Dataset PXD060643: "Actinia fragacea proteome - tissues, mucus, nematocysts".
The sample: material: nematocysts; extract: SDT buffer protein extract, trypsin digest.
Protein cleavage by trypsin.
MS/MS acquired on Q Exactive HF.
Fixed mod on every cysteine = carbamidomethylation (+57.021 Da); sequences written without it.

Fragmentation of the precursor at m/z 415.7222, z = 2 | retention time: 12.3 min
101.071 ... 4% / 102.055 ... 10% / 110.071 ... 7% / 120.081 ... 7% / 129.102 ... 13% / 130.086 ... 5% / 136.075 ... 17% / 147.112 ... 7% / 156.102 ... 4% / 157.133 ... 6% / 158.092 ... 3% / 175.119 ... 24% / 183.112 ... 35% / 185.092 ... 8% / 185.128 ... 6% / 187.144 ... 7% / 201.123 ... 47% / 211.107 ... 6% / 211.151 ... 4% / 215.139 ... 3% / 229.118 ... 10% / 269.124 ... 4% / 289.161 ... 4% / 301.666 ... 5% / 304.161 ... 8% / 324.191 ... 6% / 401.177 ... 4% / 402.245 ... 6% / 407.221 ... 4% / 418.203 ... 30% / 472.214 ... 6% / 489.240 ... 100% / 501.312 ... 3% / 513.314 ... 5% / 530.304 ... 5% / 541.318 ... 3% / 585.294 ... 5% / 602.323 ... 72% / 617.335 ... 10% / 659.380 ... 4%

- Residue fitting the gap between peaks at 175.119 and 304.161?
  Spacing 129.042 -> glutamate (E), residue mass 129.043.

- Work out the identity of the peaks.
  175.119 → y1 +R
304.161 → y2 +E
418.203 → y3 +N
489.240 → y4 +A
602.323 → y5 +I
301.666 → y5 2+
229.118 → b2 +EV
158.092 → y1-NH3
401.177 → y3-NH3
472.214 → y4-NH3
585.294 → y5-NH3
211.107 → b2-H2O
324.191 → b3-H2O
102.055 → a1
201.123 → a2
157.133 → internal IA-CO
185.128 → internal IA

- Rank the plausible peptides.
  EVIANER
Assignment confidence: high

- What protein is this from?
  GRIP and coiled-coil domain-containing protein 2-like (LOC116301995, A0A6P8IJG5, Actinia tenebrosa), residues 2166 to 2172.

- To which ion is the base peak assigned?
  The peak at m/z 489.240 is assigned to y4, which represents the last 4 residues (ANER), charge 1+.